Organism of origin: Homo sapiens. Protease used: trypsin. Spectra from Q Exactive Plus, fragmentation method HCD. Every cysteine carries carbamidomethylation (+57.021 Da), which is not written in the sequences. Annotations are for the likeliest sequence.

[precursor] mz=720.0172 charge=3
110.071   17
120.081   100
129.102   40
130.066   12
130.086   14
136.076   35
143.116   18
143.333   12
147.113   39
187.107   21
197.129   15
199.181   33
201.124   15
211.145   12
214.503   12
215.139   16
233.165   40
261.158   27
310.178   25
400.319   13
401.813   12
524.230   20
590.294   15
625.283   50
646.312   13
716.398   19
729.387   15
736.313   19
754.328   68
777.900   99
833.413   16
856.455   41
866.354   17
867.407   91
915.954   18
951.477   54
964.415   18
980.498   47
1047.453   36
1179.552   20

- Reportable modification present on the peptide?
  No, nothing to report.

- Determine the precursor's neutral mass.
  The neutral mass is 2157.030 Da, from (m/z − 1.00728) × 3.

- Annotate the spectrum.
  147.113 is y1 +K | 310.178 is y2 +Y | 625.283 is y5 +GEE | 754.328 is y6 +E | 867.407 is y7 +I | 980.498 is y8 +L | 201.124 is b2 +LS | 590.294 is b5 +NQF | 964.415 is b8 +CDV | 129.102 is y1-H2O | 130.086 is y1-NH3 | 736.313 is y6-H2O | 1047.453 is b9-H2O | 197.129 is internal TL-H2O | 215.139 is internal TL | 120.081 is immonium F | 136.076 is immonium Y

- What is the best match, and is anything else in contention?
  1. LSNQFCDVTLLIEGEEYK (secure)

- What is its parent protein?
  Zinc finger and BTB domain-containing protein 11 (ZBTB11, O95625), residues 209 to 226.

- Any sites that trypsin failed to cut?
  None were missed.

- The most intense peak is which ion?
  The signal at m/z 120.081 corresponds to immonium F, namely the immonium ion of phenylalanine.